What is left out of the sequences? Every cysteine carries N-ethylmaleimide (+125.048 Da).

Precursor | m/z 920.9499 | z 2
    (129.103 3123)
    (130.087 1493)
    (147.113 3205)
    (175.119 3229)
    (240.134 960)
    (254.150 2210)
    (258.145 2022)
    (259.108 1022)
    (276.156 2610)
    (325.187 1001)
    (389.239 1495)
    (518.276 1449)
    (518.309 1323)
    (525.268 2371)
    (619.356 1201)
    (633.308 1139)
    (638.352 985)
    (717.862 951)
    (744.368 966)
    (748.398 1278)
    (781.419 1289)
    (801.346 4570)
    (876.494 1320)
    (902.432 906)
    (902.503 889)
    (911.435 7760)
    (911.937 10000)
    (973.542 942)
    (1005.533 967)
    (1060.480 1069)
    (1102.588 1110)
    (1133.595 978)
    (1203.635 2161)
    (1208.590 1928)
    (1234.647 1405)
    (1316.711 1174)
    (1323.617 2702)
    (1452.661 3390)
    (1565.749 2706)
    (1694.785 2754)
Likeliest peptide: [Gln->pyro-Glu]-QLEITGRPTNDDELEK
Probability correct: 90%
Elemental formula: C77H125N21O31
Explained intensity: 50%
Species: Drosophila melanogaster
Precursor neutral mass: 1839.885 Da
Fragment matches:
y1 147.113
y2 276.156
y3 389.239
y5 633.308
y9 1060.480
y13(2+) 744.368
b7 781.419
b11 1208.590
b12 1323.617
b13 1452.661
b14 1565.749
b15 1694.785
y1-18 129.103
y1-17 130.087
y2-18 258.145
prec-18(2+) 911.937

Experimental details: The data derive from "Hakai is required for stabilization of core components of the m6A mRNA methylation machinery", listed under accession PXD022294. Source organism: Drosophila melanogaster. The sample: strain: S2R+; material: cells; genotype: control knockdown (lacZ dsRNA). The protease used was trypsin. Recorded with HCD fragmentation (instrument: Q Exactive Plus).